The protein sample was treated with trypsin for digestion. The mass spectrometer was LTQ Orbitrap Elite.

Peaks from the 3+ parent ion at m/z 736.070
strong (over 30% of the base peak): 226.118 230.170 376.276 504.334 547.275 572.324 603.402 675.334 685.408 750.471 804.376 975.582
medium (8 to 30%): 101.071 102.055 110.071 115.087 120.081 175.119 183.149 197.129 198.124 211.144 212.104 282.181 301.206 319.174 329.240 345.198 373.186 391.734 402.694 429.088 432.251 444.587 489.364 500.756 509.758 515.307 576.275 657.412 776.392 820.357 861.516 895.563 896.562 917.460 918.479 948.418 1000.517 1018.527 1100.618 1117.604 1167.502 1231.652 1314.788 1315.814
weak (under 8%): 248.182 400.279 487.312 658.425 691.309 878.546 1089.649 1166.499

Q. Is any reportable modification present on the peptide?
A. Yes. Modification entry: a TMT 6/10/11-plex tag on the N-terminus and a TMT 6/10/11-plex tag on K15.

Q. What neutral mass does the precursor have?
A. Evaluating 3 × (m/z − 1.00728) gives 2205.188 Da.

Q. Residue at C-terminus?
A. Lysine, written K.

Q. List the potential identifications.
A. [+229.1629]-AMDQEITVNPQFVQK[+229.1629], 0.99

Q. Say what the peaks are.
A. 101.071 -> immonium Q, 102.055 -> immonium E, 120.081 -> immonium F, 198.124 -> internal PQ-CO, 212.104 -> internal NP, 226.118 -> internal PQ, 230.170 -> tag ion, 301.206 -> b1, 373.186 -> internal PQF, 376.276 -> y1, 432.251 -> b2, 487.312 -> y2-NH3, 504.334 -> y2, 547.275 -> b3, 603.402 -> y3, 675.334 -> b4, 750.471 -> y4, 804.376 -> b5, 917.460 -> b6, 975.582 -> y6

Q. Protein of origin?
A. COP9 signalosome complex subunit 3 (Cops3, Q68FW9), residues 392 to 406.